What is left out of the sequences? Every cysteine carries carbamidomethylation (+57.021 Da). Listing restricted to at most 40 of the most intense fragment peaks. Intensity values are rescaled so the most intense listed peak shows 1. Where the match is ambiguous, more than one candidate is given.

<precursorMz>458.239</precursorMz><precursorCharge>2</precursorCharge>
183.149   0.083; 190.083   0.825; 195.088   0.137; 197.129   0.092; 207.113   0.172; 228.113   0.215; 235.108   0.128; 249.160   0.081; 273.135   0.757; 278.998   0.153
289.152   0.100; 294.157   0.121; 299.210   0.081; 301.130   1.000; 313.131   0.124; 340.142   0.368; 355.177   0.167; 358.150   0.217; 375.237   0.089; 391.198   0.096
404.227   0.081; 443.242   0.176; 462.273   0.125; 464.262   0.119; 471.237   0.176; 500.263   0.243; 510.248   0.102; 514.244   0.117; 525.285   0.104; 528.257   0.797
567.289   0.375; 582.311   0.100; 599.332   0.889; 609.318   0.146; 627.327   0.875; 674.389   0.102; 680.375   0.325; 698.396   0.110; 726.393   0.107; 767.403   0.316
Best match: HYGLGVVGN (99%)
Chemical formula: C41H62N12O12
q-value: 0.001
From protein: Inactive rhomboid protein 2 (RHBDF2, Q6PJF5)
Organism: Homo sapiens
Neutral mass: 914.463 Da
Order not shown by the fragments: H1-Y2, G8-N9
Peak labels:
ion	m/z
y2	190.083
a2	273.135
y3	289.152
b2	301.130
b3-H2O	340.142
b3	358.150
internal YGLG	391.198
a4	443.242
b4	471.237
a5	500.263
b5-H2O	510.248
b5	528.257
a6	599.332
b6-H2O	609.318
b6	627.327
a7	698.396
b7	726.393

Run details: The sample was taken from Homo sapiens. Anti-HA immunoprecipitation from DDM RIPA lysates; on-bead urea denaturation, TCEP/chloroacetamide, LysC/trypsin digest, HLB desalting; nanoLC C18 50 cm, 60 min gradient, Q Exactive DDA top10 HCD. The sample: material: cells (anti-HA immunoprecipitate); genotype: HA-iRhom2 wild type; treatment: GFP control; medium: DMEM high glucose with 10% FBS; extract: anti-HA pull-down, on-bead tryptic digest. The peptides result from digestion with trypsin. Recorded with HCD fragmentation (instrument: Q Exactive).